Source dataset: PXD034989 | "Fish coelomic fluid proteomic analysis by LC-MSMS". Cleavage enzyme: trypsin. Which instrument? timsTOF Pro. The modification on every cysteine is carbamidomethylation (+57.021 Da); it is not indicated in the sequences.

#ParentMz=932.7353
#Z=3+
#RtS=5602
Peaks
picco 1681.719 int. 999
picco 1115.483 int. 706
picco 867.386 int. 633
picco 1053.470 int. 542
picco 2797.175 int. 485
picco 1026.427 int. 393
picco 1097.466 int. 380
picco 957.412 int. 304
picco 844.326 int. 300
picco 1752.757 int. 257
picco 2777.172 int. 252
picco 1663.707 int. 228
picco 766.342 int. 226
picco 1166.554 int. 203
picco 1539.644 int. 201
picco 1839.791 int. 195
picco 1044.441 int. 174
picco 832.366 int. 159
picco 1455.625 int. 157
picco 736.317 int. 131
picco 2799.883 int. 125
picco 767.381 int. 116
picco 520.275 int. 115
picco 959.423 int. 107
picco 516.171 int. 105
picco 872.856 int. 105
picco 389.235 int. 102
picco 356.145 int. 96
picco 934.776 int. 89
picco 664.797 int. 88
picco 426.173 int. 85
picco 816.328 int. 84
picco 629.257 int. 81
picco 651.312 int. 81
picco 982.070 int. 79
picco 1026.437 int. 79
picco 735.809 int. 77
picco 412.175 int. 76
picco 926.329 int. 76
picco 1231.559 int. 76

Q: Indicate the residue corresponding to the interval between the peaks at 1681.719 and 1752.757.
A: The interval measures 71.038 and matches alanine (A), residue mass 71.037.

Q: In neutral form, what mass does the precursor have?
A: Take the m/z, subtract 1.00728, multiply what remains by 3, and you get 2795.184 Da.

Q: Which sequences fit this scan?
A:
  CPSLPCEISAPEECLWTDMMIEK: almost certain

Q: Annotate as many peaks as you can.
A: {"389.235": "y3", "520.275": "y4", "651.312": "y5", "766.342": "y6", "867.386": "y7", "1053.470": "y8", "1166.554": "y9", "1455.625": "y11", "1681.719": "y13", "1752.757": "y14", "1839.791": "y15", "844.326": "b7", "957.412": "b8", "1044.441": "b9", "1115.483": "b10", "1663.707": "y13-H2O", "832.366": "y13-H2O^2+", "1026.437": "b9-H2O", "1097.466": "b10-H2O", "356.145": "internal PEE", "516.171": "internal PEEC", "629.257": "internal PEECL"}

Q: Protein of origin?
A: Metalloproteinase inhibitor 2 (timp2a, A0A8C9X7C2, Sander lucioperca), residues 161 to 183.

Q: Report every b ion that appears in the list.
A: b7, b8, b9 and b10.

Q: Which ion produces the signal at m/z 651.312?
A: m/z 651.312 is identified as y5, representing the last 5 residues (MMIEK), charge 1+.

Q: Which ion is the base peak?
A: The ion y13 gives the peak at m/z 1681.719; it corresponds to the last 13 residues (PEECLWTDMMIEK), charge 1+.